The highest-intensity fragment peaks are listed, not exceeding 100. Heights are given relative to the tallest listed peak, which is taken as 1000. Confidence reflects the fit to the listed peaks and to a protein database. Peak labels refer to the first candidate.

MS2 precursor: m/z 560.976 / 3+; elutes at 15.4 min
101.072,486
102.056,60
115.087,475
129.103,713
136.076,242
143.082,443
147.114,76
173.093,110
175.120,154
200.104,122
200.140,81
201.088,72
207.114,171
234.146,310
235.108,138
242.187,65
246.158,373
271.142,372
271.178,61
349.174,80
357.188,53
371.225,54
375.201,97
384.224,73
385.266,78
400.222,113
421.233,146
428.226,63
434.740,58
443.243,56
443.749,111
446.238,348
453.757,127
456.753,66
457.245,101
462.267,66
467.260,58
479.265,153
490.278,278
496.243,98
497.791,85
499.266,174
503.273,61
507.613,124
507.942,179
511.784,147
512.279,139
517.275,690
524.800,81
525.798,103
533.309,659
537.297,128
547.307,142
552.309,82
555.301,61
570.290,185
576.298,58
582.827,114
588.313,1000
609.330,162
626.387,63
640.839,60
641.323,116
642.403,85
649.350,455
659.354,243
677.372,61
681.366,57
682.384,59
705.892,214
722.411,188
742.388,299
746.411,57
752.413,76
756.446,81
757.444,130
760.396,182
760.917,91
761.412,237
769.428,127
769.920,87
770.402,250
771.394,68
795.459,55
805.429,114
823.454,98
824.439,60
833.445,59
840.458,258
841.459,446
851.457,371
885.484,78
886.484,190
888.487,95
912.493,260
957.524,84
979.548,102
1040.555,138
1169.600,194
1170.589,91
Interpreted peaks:
y1	175.120
y2	246.158
y3	375.201
y4	446.238
y5	517.275
y6	588.313
y7	659.354
y8	742.388
y9	841.459
y9^2+	421.233
y10	912.493
y10^2+	456.753
y11	1040.555
y12	1169.600
y13^2+	649.350
y14^2+	705.892
y15^2+	769.920
y16^3+	537.297
b2	143.082
b3	271.142
b4	384.224
b7	769.428
b8	840.458
b10^2+	511.784
b11^2+	547.307
b12^2+	582.827
y3-H2O	357.188
y4-H2O	428.226
y5-H2O	499.266
y9-H2O	823.454
y9-NH3	824.439
y12-H2O^2+	576.298
y13-NH3^2+	640.839
y15-H2O^2+	760.917
y15-NH3^2+	761.412
b10-NH3^2+	503.273
a2	115.087
precursor-NH3^3+	555.301
internal-AE-CO	173.093
internal-AQ	200.104
internal-AE	201.088
internal-IK	242.187
internal-KEQA	457.245
imm Q	101.072
imm E	102.056
First choice: AAQIKEQAVT(-18.01)AAAAEAR [good]
Modified residues: dehydration on T10 | Formula: C71H121N23O24 | Intensity explained: 56% | Bond coverage: 16 of 16 | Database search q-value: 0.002 | Precursor neutral mass: 1679.906 Da | Order taken from the database: none

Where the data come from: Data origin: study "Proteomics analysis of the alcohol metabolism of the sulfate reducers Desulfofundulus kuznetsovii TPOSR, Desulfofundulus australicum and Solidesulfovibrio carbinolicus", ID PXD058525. Conditions of this sample: material: cells; genotype: wild type; treatment: electron donor: ethanol; dose: 20 mM; medium: sulfate basal medium with cobalt and vitamin B12; time: mid-exponential phase. Enzyme used for proteolysis: trypsin. Instrument: Orbitrap Exploris 480; fragmentation: HCD.